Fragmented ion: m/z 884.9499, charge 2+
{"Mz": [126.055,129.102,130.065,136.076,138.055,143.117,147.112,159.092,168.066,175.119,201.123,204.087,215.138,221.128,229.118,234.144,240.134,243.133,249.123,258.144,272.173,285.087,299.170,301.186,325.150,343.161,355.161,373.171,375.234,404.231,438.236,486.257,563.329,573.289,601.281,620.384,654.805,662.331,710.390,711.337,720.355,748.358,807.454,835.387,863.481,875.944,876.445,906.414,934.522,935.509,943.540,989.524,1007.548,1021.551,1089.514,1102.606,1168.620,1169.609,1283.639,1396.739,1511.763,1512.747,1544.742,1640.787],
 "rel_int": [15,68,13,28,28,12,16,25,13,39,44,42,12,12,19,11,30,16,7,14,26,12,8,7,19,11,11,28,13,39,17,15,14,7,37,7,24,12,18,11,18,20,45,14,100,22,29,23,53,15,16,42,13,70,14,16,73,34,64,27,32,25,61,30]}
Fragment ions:
175.119: y1
375.234: y3
863.481: y7
934.522: y8
1021.551: y9
1168.620: y10
1283.639: y11
1396.739: y12
1511.763: y13
1640.787: y14
258.144: b2
373.171: b3
486.257: b4
601.281: b5
748.358: b6
835.387: b7
906.414: b8
240.134: b2-H2O
355.161: b3-H2O
573.289: a5
720.355: a6
875.944: precursor-H2O(2+)
876.445: precursor-NH3(2+)
201.123: int(TV)
215.138: int(LT)
229.118: int(DL)
Peptide matches:
  KEDLDFSAPFMLTVR (99%)
Modifications: none | Protein match: type I protein arginine methyltransferase (PSYICH_LOCUS11237, A0A9P0D1L1) | Residues: 291-305

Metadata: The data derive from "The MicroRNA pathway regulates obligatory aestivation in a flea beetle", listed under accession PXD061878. Organism(s): Psylliodes chrysocephalus. Sample details: material: whole body, adult females (pool of 4). Proteolytic enzyme: trypsin. Fragmentation was carried out by HCD, with Q Exactive as the instrument.